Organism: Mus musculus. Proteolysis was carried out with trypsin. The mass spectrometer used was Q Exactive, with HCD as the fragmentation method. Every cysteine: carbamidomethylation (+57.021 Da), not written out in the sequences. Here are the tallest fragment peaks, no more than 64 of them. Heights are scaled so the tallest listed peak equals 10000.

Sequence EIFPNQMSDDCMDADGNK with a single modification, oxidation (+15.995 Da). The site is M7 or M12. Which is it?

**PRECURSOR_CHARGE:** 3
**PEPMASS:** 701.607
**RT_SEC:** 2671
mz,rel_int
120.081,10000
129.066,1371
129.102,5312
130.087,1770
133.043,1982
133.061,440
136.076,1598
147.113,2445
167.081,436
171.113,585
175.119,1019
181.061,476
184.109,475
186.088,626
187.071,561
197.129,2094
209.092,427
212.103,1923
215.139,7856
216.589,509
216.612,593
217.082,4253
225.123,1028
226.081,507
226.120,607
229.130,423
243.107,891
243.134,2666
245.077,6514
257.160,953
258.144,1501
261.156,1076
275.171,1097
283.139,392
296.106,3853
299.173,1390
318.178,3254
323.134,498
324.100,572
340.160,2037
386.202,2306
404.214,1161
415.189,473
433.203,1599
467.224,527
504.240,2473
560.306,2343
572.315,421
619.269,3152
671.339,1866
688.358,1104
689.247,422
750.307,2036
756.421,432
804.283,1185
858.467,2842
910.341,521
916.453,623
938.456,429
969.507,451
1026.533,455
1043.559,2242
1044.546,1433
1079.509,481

EIFPNQM[Oxidation]SDDCMDADGNK, with M7 as the site. The observation of y7 at 750.307 and y8 at 910.341 is consistent with M7 and inconsistent with M12.

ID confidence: 0.99
Annotated peaks: Imm-F 120.08 | y1-H2O 129.10 | y1-NH3 130.09 | Imm-C(cam) 133.04 | y1 147.11 | a2 215.14 | b2-H2O 225.12 | b2 243.13 | y2 261.16 | y3 318.18 | internal PNQ 340.16 | y4-H2O 415.19 | y4 433.20 | y5 504.24 | y6 619.27 | y7 750.31 | y8 910.34
Another precursor seems to contribute: DELGQGLQGVEQK, charge 2, m/z 700.85; its peaks: b2 245.08 | y2 275.17 | y3 404.21 | y5 560.31 | y6 688.36 | y8 858.47